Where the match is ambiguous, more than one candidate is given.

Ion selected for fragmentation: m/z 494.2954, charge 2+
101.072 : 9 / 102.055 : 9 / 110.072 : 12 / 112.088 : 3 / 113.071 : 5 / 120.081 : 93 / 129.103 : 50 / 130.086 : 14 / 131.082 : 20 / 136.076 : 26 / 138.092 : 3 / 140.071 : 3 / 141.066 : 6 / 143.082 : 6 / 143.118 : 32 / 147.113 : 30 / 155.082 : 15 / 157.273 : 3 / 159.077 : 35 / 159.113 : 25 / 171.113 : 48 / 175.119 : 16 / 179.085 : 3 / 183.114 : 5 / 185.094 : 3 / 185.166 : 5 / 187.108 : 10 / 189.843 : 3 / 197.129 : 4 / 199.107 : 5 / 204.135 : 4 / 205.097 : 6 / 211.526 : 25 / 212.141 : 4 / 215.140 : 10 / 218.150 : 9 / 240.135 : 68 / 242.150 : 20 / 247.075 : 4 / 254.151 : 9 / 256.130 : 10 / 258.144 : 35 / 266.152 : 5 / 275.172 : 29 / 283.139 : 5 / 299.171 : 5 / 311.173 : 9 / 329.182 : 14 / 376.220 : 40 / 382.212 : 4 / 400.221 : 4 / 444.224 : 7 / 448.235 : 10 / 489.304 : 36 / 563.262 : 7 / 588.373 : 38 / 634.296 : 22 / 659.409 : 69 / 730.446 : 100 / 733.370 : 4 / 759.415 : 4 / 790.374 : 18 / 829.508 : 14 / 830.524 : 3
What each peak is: y1 147.113, y2 218.150, y3 275.172, y4 376.220, y5 489.304, y6 588.373, y7 659.409, y8 730.446, y9 829.508, b2 159.077, b3 258.144, b4 329.182, b5 400.221, y1-H2O 129.103, y1-NH3 130.086, b2-H2O 141.066, b3-H2O 240.135, b4-H2O 311.173, b5-H2O 382.212, a2 131.082, internal AA 143.082, internal VA-CO 143.118, internal SV-CO 159.113, internal VA 171.113, internal SV 187.108, internal IT-H2O 197.129, internal IT 215.140, internal VAA 242.150
Top hit: ASVAAVITGAK
ID confidence: near certain, 99%
Also possible: nothing close
Mods: none; Monoisotopic mass: 986.5760 Da; Precursor error: +0.2 ppm; Matched intensity: 68%; Backbone bonds with an ion: 9 of 10; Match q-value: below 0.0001; Protein's organism: Bacillus subtilis; Observed mass: 986.576 Da; Residues the ladder does not order: A1-S2

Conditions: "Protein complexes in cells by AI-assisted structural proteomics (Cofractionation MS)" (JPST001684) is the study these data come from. The sample is from Bacillus subtilis subsp. subtilis str. 168. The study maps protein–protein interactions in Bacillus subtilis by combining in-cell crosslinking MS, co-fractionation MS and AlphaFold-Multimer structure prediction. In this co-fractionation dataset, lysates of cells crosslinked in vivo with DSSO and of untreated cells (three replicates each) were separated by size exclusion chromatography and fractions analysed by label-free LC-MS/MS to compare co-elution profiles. Recorded for this sample: strain: 168. The proteins were cleaved with trypsin. Mass spectrometer used: Q Exactive.